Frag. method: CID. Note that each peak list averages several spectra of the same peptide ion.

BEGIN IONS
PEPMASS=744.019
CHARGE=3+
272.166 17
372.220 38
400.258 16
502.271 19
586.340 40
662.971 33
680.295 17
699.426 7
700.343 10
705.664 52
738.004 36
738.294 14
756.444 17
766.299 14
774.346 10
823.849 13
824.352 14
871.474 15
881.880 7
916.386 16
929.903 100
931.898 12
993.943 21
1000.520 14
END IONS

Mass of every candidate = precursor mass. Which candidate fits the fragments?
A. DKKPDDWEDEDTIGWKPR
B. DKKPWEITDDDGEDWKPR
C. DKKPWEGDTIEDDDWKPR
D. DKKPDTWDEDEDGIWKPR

DKKPDTWDEDEDGIWKPR, labeled D. b and y ions that find a matching peak: 8 for A, 6 for B, 6 for C and 13 for D.

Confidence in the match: 0.99
Labelled peaks: 272.166 (y2); 372.220 (b3); 400.258 (y3); 586.340 (y4); 662.971 (y16^3); 680.295 (b11^2); 699.426 (y5); 705.664 (y17^3); 738.004 (precursor-H2O^3); 756.444 (y6); 766.299 (b13^2); 823.849 (y13^2); 824.352 (y13^2 M+1); 871.474 (y7); 929.903 (y15^2); 993.943 (y16^2); 1000.520 (y8)